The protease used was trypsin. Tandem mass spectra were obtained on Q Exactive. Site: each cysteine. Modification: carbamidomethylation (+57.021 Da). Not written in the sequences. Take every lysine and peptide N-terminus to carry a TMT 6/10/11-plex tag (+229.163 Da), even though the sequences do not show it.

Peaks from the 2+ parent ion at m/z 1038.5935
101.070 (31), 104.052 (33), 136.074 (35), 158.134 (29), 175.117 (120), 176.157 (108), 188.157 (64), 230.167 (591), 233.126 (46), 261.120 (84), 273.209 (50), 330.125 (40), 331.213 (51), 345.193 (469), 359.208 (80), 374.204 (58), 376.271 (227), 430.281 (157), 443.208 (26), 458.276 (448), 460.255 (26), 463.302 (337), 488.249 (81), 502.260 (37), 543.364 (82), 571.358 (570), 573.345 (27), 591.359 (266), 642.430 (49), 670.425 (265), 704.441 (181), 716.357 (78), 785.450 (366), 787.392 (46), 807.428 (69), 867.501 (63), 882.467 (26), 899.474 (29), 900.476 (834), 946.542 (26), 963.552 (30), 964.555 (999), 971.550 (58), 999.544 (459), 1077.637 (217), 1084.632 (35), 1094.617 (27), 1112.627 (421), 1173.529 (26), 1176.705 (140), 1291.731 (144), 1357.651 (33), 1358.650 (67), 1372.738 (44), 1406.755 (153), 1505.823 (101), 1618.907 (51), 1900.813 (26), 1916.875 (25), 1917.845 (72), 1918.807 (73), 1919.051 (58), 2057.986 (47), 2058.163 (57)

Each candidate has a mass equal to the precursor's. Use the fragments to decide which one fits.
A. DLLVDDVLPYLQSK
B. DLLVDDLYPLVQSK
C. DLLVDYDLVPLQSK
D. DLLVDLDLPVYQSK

A, DLLVDDVLPYLQSK. Compare the matched b and y ions: 21 for A, 14 for B, 14 for C and 12 for D.

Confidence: almost certain, 99%
Peaks accounted for:
101.070: immonium Q
136.074: immonium Y
230.167: intact tag
233.126: PY-CO internal
261.120: PY internal
330.125: VDD internal
345.193: b1+
374.204: LPY internal
376.271: y1+
430.281: a2+
443.208: LVDD internal
458.276: b2+
463.302: y2+
502.260: PYLQ internal
543.364: a3+
571.358: b3+
573.345: y3-H2O+
591.359: y3+
642.430: a4+
670.425: b4+
704.441: y4+
785.450: b5+
867.501: y5+
882.467: b6-H2O+
900.476: b6+
946.542: y6-H2O+
964.555: y6+
971.550: a7+
999.544: b7+
1077.637: y7+
1084.632: a8+
1094.617: b8-H2O+
1112.627: b8+
1176.705: y8+
1291.731: y9+
1372.738: b10+
1406.755: y10+
1505.823: y11+
1618.907: y12+